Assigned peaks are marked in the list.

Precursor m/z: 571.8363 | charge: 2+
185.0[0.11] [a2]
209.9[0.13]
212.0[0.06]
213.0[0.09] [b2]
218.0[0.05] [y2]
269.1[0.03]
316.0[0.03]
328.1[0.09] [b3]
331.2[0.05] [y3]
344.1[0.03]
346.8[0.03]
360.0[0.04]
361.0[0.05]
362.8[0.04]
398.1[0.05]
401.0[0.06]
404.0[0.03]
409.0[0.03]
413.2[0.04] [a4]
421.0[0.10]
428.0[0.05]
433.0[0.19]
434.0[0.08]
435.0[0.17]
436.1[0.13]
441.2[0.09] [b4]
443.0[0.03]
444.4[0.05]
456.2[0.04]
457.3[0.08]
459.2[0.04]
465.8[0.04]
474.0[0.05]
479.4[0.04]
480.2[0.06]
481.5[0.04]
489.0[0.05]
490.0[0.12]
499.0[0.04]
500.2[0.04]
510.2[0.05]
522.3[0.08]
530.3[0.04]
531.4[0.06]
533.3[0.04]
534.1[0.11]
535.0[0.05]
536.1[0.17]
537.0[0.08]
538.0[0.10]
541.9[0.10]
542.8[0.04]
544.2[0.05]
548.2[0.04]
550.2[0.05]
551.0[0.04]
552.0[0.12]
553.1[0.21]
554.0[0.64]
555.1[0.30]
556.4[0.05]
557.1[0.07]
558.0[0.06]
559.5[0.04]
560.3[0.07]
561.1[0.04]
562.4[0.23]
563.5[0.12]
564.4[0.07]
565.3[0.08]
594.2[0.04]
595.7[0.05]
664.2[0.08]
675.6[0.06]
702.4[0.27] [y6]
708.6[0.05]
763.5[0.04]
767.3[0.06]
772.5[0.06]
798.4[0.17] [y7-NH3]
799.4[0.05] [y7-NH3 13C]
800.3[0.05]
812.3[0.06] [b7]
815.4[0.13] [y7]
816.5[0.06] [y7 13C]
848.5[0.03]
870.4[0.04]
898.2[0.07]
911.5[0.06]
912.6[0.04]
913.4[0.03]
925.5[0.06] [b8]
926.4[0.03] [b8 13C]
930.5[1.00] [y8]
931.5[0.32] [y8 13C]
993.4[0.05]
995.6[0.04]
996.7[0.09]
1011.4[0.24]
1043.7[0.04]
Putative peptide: VLDLEELLAK
Estimated confidence: confident
Precursor error: -1.2 ppm | Bond coverage: 5 of 9 | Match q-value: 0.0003

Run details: The digest was prepared with trypsin. Peptides were fragmented with CID. Expect fragment mass errors of up to 0.5 m/z.